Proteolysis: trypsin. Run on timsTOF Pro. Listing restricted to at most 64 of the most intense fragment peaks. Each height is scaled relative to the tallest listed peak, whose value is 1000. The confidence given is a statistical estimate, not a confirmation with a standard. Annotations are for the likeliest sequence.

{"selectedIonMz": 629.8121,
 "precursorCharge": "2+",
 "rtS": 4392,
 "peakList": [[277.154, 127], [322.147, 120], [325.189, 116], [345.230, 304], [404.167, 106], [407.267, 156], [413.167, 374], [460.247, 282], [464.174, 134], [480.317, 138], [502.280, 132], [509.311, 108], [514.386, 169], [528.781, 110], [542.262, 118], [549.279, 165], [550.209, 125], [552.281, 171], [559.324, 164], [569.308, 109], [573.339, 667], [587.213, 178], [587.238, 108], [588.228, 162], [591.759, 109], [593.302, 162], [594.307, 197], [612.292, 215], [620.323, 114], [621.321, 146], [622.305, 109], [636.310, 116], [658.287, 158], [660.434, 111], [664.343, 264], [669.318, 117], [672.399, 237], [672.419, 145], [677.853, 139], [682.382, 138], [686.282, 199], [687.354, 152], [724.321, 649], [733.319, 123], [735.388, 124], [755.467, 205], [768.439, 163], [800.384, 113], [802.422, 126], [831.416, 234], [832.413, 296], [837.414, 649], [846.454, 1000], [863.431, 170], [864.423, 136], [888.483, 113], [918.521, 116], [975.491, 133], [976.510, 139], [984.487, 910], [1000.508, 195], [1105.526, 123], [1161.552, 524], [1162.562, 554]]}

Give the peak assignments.
345.230 y3 +GLR | 460.247 y4 +D | 573.339 y5 +L | 672.399 y6 +V | 846.454 y7 +C(pam) | 975.491 y8 +E | 1161.552 y10 +GE | 413.167 b4 | 587.213 b5 +C(pam) | 686.282 b6 +V | 658.287 a6 | 1162.562 y10 isotope

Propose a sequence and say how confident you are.
1. PGEEC(pam)VLDGLR: 99%

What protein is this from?
Myotubularin-related protein 5 (SBF1, O95248), residues 892 to 902.

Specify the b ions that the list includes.
b4, b5 and b6.